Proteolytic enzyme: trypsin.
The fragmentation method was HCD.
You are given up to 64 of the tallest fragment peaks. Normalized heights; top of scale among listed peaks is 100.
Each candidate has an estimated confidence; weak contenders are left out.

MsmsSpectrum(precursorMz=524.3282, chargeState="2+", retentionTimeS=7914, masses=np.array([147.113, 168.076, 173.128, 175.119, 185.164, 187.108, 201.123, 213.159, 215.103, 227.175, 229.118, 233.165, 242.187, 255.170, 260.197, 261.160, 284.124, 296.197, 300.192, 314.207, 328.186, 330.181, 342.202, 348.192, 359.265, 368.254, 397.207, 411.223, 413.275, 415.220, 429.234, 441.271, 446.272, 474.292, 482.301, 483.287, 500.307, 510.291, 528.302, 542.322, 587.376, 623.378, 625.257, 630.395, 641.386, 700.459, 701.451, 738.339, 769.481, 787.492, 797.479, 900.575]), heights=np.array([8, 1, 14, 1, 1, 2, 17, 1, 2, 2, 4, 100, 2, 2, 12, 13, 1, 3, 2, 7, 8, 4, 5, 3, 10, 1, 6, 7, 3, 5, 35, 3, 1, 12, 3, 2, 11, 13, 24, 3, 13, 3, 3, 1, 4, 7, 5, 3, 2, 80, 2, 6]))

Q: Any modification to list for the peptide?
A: None to report.

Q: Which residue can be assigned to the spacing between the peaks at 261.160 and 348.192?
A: Observed 87.032, residue mass 87.032, matched to serine (S).

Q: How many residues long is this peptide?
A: 9 amino acid residues.

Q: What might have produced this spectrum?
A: FISLLDVIK (99%)

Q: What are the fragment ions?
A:
147.113	y1
260.197	y2
359.265	y3
474.292	y4
587.376	y5
700.459	y6
787.492	y7
900.575	y8
261.160	b2
348.192	b3
242.187	y2-H2O
769.481	y7-H2O
330.181	b3-H2O
233.165	a2
173.128	int IS-CO
185.164	int VI-CO
187.108	int DV-CO
201.123	int IS
213.159	int VI
215.103	int DV
227.175	int LL
229.118	int LD
296.197	int ISL-H2O
314.207	int ISL
328.186	int LDV
342.202	int LLD
429.234	int SLLD
441.271	int LLDV